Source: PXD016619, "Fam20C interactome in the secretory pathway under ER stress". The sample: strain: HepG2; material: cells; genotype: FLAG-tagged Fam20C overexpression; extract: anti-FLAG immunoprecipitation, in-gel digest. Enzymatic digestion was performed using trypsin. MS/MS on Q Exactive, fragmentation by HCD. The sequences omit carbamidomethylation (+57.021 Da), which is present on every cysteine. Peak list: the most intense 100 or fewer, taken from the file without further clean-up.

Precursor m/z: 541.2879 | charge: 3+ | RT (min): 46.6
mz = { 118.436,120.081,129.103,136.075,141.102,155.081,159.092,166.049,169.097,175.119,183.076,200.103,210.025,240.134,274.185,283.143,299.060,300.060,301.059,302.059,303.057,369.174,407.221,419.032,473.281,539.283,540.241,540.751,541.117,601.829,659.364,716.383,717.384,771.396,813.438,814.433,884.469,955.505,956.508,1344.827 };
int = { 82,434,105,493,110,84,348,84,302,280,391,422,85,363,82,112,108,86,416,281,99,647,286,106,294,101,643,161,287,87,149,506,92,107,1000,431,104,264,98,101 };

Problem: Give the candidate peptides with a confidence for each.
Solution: AQPAAEVAAPGWAQVR
How sure: very strong

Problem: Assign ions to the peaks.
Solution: 175.12 = y1, 274.19 = y2, 473.28 = y4, 659.36 = y5, 716.38 = y6, 813.44 = y7, 407.22 = y7^2, 884.47 = y8, 955.51 = y9, 200.10 = b2, 183.08 = b2-17, 141.10 = internal PA-28, 155.08 = internal PG, 169.10 = internal PA, 240.13 = internal PAA, 369.17 = internal PAAE, 539.28 = internal PAAEVA, 159.09 = imm. W, 717.38 = y6 isotope, 956.51 = y9 isotope

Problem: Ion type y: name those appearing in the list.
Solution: y1, y2, y4, y5, y6, y7, y8 and y9.

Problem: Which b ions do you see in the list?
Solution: b2.